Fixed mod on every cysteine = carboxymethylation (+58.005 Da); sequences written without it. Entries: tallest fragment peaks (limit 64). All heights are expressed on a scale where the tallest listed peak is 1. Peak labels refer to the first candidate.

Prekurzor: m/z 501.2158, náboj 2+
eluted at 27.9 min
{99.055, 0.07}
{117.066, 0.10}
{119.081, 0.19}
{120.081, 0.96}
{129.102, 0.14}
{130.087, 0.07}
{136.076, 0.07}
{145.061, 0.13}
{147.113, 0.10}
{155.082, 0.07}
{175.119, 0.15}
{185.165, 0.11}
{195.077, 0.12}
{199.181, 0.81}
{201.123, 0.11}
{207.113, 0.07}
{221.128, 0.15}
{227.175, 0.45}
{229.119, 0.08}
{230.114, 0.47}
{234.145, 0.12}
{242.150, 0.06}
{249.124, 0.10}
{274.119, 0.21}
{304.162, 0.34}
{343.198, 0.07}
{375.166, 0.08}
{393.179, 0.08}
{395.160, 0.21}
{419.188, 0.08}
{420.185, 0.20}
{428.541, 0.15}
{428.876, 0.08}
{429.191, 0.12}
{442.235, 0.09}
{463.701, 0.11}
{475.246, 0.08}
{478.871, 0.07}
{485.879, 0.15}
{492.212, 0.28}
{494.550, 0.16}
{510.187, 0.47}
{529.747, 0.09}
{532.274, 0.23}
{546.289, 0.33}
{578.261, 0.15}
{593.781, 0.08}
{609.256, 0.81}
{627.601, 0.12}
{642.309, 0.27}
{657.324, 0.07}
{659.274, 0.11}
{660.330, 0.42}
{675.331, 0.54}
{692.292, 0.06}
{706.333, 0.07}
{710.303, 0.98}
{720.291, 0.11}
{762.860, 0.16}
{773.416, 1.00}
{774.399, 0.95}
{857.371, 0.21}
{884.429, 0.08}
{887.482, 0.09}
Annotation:
* 117.066 = a2
* 120.081 = Imm-F
* 129.102 = y1-H2O
* 130.087 = y1-NH3
* 145.061 = b2
* 147.113 = y1
* 234.145 = y2
* 274.119 = b3-H2O
* 375.166 = b4-H2O
* 393.179 = b4
* 395.160 = y3
* 420.185 = y7-H2O(2+)
* 429.191 = y7(2+)
* 463.701 = y8-H2O(2+)
* 492.212 = precursor-H2O(2+)
* 510.187 = y4
* 609.256 = y5
* 692.292 = y6-H2O
* 710.303 = y6
* 857.371 = y7
Matches:
  GSFTVDCSK | 99%
Modified residues: only the fixed ones; Chemical formula: C41H64N10O17S; Error: -0.1 ppm; Share of listed intensity explained: 37%; Bonds covered: 7 of 8; Neutral mass: 1000.417 Da; Stretches of unproven order: G1-S2
Probable co-eluting peptide: LLVEAEQAK [z=2] - b2 227.175, y5 546.289, y6 675.331, y7 774.399, y8 887.482

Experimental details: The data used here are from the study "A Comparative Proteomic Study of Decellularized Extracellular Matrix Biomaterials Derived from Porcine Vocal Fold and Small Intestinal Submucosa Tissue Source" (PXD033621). In terms of species, the sample is from Sus scrofa. Conditions of this sample: material: vocal fold; treatment: decellularized. Proteolysis: trypsin. Acquisition instrument: Orbitrap Fusion.